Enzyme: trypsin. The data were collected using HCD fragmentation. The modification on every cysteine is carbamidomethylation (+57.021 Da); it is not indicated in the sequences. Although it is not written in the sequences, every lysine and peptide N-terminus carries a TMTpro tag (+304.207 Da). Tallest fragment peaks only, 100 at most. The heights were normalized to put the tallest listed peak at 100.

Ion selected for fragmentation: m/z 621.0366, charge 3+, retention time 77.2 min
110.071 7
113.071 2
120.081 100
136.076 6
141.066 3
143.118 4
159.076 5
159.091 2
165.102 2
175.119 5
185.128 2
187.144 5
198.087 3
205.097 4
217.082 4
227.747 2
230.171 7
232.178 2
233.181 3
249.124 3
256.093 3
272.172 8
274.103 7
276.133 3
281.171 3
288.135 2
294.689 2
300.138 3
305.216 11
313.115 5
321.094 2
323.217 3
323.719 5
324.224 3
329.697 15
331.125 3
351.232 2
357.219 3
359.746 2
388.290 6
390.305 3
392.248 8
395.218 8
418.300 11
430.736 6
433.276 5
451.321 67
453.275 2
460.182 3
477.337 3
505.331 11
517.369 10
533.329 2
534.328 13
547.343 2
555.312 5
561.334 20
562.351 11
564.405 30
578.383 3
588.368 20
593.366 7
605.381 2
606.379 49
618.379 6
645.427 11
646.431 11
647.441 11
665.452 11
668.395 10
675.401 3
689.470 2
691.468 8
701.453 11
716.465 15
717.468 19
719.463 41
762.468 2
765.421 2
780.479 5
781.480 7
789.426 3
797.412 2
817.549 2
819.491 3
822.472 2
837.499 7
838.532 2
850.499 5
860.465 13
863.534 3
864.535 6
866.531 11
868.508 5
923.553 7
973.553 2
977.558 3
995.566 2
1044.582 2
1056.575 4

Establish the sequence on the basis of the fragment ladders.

The neutral mass of the precursor (m/z 621.0366, 3+) is 1860.088 Da.

y fragments, read from the C-terminus, starting with one water and one proton (19.018):
y1 451.321: +432.303 = K(+304.21)
y2 564.405: +113.084 = L/I
y3 665.452: +101.047 = T
y4 780.479: +115.027 = D
y5 837.499: +57.020 = G
y7 995.566: +158.067 = possibly A + S, or G + T (order not shown)
Spacing between the final y ion and MH+: 865.53 = an open gap

b series, reading in from the N-terminus, initial value a proton (1.007):
b1 392.248: +391.241 = S with the terminal +304.21
b2 505.331: +113.083 = L/I
b3 606.379: +101.048 = T
b4 719.463: +113.084 = L/I
b5 866.531: +147.068 = F
b6 923.553: +57.022 = G

Between the cleavages of b 923.553 and y 837.499, by the precursor mass: 101.05 = T

The match is SLTIFGTGDTLK (calculated mass 1860.085 Da). These steps cannot tell L from I.

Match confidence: 0.99
Fragment assignments: Imm-F (120.081), y1+ (451.321), b3+ (606.379), b4+ (719.463), y2+ (564.405), b3-H2O+ (588.368), b5+ (866.531), b4-H2O+ (701.453), y3+ (665.452), y3-H2O+ (647.441), tag ion (305.216), b2+ (505.331), a4+ (691.468), b1+ (392.248), b6+ (923.553), y5+ (837.499), int. TGD (274.103), int. GT (159.076), y4+ (780.479), int. DT (217.082), int. FG (205.097), int. GTGD (331.125), y5-H2O+ (819.491), y3-H2O++ (324.224), a3+ (578.383), int. GT-H2O (141.066), a2+ (477.337), int. TGD-H2O (256.093), y7-H2O+ (977.558), a5+ (838.532), y4-H2O+ (762.468), y7+ (995.566)